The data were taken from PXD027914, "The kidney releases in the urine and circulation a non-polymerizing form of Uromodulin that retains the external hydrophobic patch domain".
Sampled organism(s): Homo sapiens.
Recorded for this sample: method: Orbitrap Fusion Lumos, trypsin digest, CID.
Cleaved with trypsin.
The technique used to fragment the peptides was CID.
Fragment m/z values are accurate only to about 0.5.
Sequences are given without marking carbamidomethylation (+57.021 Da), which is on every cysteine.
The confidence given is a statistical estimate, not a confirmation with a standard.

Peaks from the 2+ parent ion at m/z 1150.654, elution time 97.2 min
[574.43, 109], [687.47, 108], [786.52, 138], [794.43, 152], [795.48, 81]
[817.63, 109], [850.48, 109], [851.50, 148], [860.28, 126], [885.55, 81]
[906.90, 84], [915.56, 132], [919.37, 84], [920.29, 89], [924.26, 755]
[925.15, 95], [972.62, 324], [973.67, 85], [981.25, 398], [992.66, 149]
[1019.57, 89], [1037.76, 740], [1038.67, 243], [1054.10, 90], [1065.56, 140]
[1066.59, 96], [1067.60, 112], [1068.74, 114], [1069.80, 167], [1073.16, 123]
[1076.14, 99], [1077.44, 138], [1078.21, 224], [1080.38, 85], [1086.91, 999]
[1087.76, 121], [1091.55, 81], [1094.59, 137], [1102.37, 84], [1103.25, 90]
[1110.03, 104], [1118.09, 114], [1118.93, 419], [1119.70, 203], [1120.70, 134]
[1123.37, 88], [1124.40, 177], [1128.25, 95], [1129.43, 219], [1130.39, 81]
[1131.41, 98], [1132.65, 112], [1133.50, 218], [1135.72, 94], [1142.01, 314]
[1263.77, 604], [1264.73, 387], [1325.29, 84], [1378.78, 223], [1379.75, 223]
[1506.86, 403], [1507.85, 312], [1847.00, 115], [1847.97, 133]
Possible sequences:
  ILLNPQDKDGSFSVVITGLRK - 0.99
Modifications: none; Bond coverage: 13 of 20; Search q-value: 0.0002; Source protein: Polymeric immunoglobulin receptor (PIGR, P01833); Protein positions: 297-317; Taxon: Homo sapiens; Observed mass: 2299.293 Da
Fragment ions: 924.26: y17^2+; 1037.76: y19^2+; 1263.77: y12; 1506.86: y14; 981.25: y18^2+; 1264.73: y12 M+1; 972.62: y9; 1142.01: precursor-H2O^2+; 1507.85: y14 M+1; 1378.78: y13; 1379.75: y13 M+1; 1119.70: y10; 794.43: b7; 786.52: y7; 1094.59: b10; 1120.70: y10 M+1; 1847.97: y17 M+1; 1847.00: y17; 574.43: y5; 687.47: y6; 1019.57: b9-H2O; 973.67: y9 M+1; 795.48: b7 M+1; 885.55: y8